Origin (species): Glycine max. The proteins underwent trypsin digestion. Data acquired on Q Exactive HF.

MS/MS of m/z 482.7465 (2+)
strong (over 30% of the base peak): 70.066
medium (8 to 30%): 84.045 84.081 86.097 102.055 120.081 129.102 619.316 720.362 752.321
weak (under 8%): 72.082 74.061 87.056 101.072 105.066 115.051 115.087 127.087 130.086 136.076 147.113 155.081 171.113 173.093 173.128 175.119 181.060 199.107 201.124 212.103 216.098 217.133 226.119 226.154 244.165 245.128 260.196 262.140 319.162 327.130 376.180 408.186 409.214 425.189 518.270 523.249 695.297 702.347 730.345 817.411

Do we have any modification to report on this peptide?
No modification to report.

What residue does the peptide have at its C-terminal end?
Arginine (R).

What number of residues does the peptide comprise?
It has 8 residues.

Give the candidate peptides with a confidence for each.
#1 FPTTNQTR: 99%

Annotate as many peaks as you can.
175.119: y1
518.270: y4
619.316: y5
720.362: y6
817.411: y7
409.214: y7++
245.128: b2
702.347: y6-H2O
217.133: a2
171.113: internal-PT-CO
199.107: internal-PT
216.098: internal-TN
70.066: imm P
74.061: imm T
84.045: imm Q-NH3
87.056: imm N
101.072: imm Q
120.081: imm F
Probably mixed in: GGPGGDFGGDK (2+, m/z 482.21): b2 115.051, y1 147.113, b3 212.103, y2 262.140, y3 319.162, y4 376.180, y5 523.249, y7 695.297, y8 752.321